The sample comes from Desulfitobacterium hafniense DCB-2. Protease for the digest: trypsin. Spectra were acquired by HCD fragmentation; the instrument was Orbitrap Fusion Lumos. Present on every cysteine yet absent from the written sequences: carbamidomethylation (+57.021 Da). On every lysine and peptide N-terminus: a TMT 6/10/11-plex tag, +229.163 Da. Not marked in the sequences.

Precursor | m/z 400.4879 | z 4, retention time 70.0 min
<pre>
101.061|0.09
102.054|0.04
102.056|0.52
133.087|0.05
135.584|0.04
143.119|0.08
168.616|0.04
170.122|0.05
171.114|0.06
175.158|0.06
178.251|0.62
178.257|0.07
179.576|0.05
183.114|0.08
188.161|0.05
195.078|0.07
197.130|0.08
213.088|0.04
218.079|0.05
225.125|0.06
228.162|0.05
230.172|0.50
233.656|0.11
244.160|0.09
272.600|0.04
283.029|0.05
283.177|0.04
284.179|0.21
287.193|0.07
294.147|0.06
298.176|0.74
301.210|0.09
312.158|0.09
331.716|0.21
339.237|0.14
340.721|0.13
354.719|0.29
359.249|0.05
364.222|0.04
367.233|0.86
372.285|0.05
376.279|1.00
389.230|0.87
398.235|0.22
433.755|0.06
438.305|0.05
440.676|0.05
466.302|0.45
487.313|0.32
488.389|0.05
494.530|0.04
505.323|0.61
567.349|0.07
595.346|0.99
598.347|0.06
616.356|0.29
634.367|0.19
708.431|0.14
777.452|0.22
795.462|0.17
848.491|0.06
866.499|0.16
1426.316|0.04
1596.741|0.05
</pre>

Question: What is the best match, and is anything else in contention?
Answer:
#1 HVEISAVEEK, probability 99%

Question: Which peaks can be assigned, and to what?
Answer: 376.279 -> y1, 505.323 -> y2, 634.367 -> y3, 367.233 -> b1, 466.302 -> b2, 233.656 -> b2(2+), 595.346 -> b3, 298.176 -> b3(2+), 708.431 -> b4, 354.719 -> b4(2+), 795.462 -> b5, 398.235 -> b5(2+), 866.499 -> b6, 433.755 -> b6(2+), 359.249 -> y1-NH3, 487.313 -> y2-H2O, 244.160 -> y2-H2O(2+), 616.356 -> y3-H2O, 777.452 -> b5-H2O, 389.230 -> b5-H2O(2+), 848.491 -> b6-H2O, 339.237 -> a1, 438.305 -> a2, 567.349 -> a3, 143.119 -> AV-CO internal, 171.114 -> AV internal, 102.056 -> immonium E, 230.172 -> intact tag